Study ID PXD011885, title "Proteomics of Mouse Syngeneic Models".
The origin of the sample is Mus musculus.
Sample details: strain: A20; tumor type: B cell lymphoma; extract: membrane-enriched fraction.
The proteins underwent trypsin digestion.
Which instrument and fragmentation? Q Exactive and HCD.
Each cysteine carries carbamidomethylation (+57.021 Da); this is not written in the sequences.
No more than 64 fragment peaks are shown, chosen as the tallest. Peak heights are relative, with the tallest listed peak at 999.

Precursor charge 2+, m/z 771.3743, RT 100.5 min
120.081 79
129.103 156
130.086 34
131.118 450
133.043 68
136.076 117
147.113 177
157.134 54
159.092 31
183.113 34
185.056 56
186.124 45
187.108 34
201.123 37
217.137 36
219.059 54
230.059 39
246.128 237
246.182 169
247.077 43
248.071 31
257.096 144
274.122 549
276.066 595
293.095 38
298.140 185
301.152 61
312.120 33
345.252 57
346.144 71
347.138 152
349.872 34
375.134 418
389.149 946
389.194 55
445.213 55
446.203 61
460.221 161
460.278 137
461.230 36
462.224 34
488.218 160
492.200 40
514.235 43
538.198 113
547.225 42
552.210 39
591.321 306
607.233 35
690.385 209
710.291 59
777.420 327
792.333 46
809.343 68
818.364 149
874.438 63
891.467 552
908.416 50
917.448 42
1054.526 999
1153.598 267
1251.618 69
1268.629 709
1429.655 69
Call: ICDVYNSVMDVVK (99%)
Modifications: only the fixed ones | Molecular formula: C66H108N16O22S2 | Calculated mass: 1540.7266 Da | Cleavages seen: 11 of 12 | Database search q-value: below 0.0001 | Measured neutral mass: 1540.734 Da | Residues the ladder does not order: I1-C2
Annotated peaks: 129.10 = y1-18 | 130.09 = y1-17 | 133.04 = immonium C(cam) | 136.08 = immonium Y | 147.11 = y1 | 187.11 = internal SV | 246.13 = a2 | 246.18 = y2 | 247.08 = internal MD | 248.07 = internal CD-28 | 274.12 = b2 | 276.07 = internal CD | 301.15 = internal NSV | 345.25 = y3 | 346.14 = internal VMD | 375.13 = internal CDV | 389.15 = b3 | 445.21 = internal VMDV | 460.22 = a4 | 460.28 = y4 | 488.22 = b4 | 538.20 = internal CDVY | 591.32 = y5 | 690.39 = y6 | 777.42 = y7 | 874.44 = y8-17 | 891.47 = y8 | 1054.53 = y9 | 1153.60 = y10 | 1268.63 = y11